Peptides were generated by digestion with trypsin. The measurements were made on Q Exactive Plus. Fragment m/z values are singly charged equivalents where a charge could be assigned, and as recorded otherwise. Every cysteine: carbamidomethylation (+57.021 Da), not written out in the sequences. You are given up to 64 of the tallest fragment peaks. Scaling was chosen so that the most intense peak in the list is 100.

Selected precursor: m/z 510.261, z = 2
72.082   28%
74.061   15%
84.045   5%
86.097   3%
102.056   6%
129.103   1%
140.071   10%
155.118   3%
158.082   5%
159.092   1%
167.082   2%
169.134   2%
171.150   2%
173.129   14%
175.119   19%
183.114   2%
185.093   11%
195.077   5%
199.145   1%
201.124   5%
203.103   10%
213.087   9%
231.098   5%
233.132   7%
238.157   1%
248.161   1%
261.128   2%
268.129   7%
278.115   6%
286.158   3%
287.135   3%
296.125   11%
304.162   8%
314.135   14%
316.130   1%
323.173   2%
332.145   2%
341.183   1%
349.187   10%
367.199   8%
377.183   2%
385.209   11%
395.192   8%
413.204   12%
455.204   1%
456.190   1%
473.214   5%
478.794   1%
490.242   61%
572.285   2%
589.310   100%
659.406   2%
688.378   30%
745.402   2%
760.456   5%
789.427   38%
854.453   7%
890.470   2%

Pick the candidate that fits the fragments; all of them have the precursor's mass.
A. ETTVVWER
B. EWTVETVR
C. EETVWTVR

ETTVVWER, labeled A.

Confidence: 99%
Peak identities: 72.082 [imm(V)], 74.061 [imm(T)], 84.045 [imm(E-H2O)], 102.056 [a1], 159.092 [imm(W)], 171.150 [int(VV-CO)], 173.129 [int(TV-CO)], 175.119 [y1], 183.114 [int(TV-H2O)], 199.145 [int(VV)], 201.124 [int(TV)], 203.103 [a2], 213.087 [b2-H2O], 231.098 [b2], 286.158 [int(VW)], 287.135 [y2-NH3], 304.162 [y2], 314.135 [b3-H2O], 316.130 [int(WE)], 332.145 [b3], 413.204 [b4-H2O], 473.214 [y3-NH3], 490.242 [y3], 572.285 [y4-NH3], 589.310 [y4], 688.378 [y5], 789.427 [y6], 890.470 [y7]